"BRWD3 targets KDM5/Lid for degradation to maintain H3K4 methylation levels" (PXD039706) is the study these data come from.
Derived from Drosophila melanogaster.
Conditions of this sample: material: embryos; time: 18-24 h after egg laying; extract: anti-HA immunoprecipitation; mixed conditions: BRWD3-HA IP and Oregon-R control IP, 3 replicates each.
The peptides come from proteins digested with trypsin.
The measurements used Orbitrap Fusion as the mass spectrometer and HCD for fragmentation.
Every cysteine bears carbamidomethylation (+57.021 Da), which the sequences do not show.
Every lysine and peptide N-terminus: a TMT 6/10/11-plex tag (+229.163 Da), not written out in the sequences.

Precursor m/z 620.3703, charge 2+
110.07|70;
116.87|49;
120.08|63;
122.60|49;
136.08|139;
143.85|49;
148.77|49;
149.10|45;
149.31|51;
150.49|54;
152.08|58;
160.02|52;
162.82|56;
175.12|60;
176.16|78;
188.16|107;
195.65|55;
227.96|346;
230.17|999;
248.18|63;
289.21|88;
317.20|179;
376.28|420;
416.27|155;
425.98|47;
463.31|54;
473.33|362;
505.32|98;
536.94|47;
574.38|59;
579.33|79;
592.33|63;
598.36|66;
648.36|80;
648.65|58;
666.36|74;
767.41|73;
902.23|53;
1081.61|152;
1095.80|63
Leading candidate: SVYSTPK
Probability correct: 99%
Mass error: -1.3 ppm | Bond coverage: 6 of 6 | Stretches of unproven order: none
Annotated peaks:
- y1+, 376.28
- y2+, 473.33
- y3+, 574.38
- b1+, 317.20
- b2+, 416.27
- b3+, 579.33
- b4+, 666.36
- b5+, 767.41
- b4-H2O+, 648.36
- a1+, 289.21
- Y immonium, 136.08
- intact tag, 230.17